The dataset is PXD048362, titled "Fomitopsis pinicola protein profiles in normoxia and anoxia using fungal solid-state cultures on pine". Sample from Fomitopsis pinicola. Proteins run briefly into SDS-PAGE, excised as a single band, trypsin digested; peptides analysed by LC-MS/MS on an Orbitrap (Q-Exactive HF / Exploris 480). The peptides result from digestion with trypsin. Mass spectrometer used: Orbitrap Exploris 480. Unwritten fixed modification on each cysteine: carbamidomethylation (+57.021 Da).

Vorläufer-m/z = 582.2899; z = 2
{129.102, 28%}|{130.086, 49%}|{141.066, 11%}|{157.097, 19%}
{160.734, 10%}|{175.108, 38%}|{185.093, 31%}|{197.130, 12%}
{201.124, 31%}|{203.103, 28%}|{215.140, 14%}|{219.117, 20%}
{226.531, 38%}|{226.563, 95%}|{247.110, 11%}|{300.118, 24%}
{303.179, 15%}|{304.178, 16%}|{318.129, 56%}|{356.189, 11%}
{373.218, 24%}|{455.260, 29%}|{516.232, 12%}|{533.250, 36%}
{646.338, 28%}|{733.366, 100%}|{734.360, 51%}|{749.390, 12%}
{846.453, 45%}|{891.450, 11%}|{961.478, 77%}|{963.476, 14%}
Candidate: TTDISICPTR
How sure: 99%
PTMs: only the fixed ones
Molecular formula: C47H82N14O18S
Calculated mass: 1162.5652 Da
Precursor error: +0.0 ppm
Matched intensity: 53%
Bond coverage: 6 of 9
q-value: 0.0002
Source protein: chitin deacetylase (FOMPIDRAFT_148786, S8FL90)
Order not shown by the fragments: P8-R10
Fragment annotation:
{129.102, 28%} <unassigned>|{130.086, 49%} <unassigned>|{141.066, 11%} <unassigned>|{157.097, 19%} <unassigned>
{160.734, 10%} <unassigned>|{175.108, 38%} <a2+>|{185.093, 31%} <b2-H2O+>|{197.130, 12%} <unassigned>
{201.124, 31%} <int(IS)>|{203.103, 28%} <b2+>|{215.140, 14%} <unassigned>|{219.117, 20%} <unassigned>
{226.531, 38%} <unassigned>|{226.563, 95%} <unassigned>|{247.110, 11%} <unassigned>|{300.118, 24%} <b3-H2O+>
{303.179, 15%} <unassigned>|{304.178, 16%} <unassigned>|{318.129, 56%} <b3+>|{356.189, 11%} <y3-NH3+>
{373.218, 24%} <y3+>|{455.260, 29%} <unassigned>|{516.232, 12%} <unassigned>|{533.250, 36%} <y4+>
{646.338, 28%} <y5+>|{733.366, 100%} <y6+>|{734.360, 51%} <unassigned>|{749.390, 12%} <unassigned>
{846.453, 45%} <y7+>|{891.450, 11%} <unassigned>|{961.478, 77%} <y8+>|{963.476, 14%} <unassigned>